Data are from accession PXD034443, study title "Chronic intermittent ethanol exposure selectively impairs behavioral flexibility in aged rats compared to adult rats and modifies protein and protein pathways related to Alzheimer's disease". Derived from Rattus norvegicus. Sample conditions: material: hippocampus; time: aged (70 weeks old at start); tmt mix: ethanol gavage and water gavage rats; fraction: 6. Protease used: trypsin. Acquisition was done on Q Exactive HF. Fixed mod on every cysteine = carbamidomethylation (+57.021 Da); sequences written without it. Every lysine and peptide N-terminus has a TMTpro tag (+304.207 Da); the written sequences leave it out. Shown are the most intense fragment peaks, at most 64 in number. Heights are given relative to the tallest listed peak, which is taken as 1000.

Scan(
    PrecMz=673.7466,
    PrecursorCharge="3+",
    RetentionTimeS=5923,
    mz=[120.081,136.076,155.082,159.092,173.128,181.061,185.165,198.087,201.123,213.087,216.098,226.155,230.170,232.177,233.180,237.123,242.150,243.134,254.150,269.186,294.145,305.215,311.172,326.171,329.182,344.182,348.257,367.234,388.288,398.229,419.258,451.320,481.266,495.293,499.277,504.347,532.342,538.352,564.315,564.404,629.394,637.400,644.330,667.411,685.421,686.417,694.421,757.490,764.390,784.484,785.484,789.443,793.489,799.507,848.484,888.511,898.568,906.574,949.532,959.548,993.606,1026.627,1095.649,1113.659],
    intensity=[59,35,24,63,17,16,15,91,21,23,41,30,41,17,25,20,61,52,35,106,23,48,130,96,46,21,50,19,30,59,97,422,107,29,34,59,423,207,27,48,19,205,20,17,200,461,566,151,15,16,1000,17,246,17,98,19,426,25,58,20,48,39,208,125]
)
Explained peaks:
  451.320 y1
  637.400 y2
  694.421 y3
  793.489 y4
  906.574 y5
  993.606 y6
  667.411 y9^2
  419.258 b1
  532.342 b2
  629.394 b3
  686.417 b4
  785.484 b5
  898.568 b6
  1026.627 b7
  1113.659 b8
  1095.649 b8-18
  504.347 a2
  757.490 a5
  155.082 internal PG
  173.128 internal SL-28
  198.087 internal QS-18
  201.123 internal SL
  216.098 internal QS
  242.150 internal IQ
  254.150 internal PGV
  311.172 internal IQS-18
  329.182 internal IQS
  367.234 internal IPGV
  495.293 internal PGVIQ
  159.092 immonium W
  305.215 cleaved tag
Best match: NIPGVIQSLVGWK
Confidence: 99%
Modifications: only the fixed ones
Molecular formula: C82[13C]14H157N19[15N]4O23
Calculated monoisotopic mass: 2018.2174 Da
Mass error: +0.3 ppm
Matched intensity: 76%
Cleavages seen: 12 of 12
Protein's organism: Rattus norvegicus
Measured neutral mass: 2018.218 Da
Stretches of unproven order: none